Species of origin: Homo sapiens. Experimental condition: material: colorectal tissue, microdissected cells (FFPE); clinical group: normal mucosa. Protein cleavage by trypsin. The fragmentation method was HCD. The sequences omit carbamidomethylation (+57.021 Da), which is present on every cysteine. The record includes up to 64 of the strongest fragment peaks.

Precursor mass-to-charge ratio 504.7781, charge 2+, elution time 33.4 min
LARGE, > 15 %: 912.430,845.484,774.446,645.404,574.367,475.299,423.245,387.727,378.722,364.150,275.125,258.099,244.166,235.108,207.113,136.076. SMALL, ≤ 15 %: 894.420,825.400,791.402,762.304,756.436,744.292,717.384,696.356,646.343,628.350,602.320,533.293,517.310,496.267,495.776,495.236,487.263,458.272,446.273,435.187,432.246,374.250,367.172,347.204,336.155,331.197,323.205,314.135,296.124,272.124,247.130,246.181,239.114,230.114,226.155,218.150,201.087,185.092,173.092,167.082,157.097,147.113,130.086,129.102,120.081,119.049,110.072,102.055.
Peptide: YAEAVTRAK 99%
Modified residues: none | Formula: C44H73N13O14 | Calculated mass: 1007.5400 Da | Intensity explained: 73% | Bonds covered: 8 of 8 | Source protein: Phosphoglycerate kinase 1 (PGK1, P00558) | Measured neutral mass: 1007.542 Da | Residues whose order the peaks leave open: none
Explained peaks:
136.076,immonium Y
207.113,a2
774.446,y7
235.108,b2
645.404,y6
574.367,y5
845.484,y8
475.299,y4
378.722,y7-18(2+)
423.245,y8(2+)
387.727,y7(2+)
364.150,b3
201.087,internal AE
435.187,b4
147.113,y1
129.102,y1-18
756.436,y7-18
130.086,y1-17
272.124,internal AEA
374.250,y3
173.092,internal AE-28
102.055,immonium E
323.205,y6(2+)
495.776,p-18(2+)
218.150,y2
496.267,p-17(2+)
791.402,b7
336.155,a3
458.272,y4-17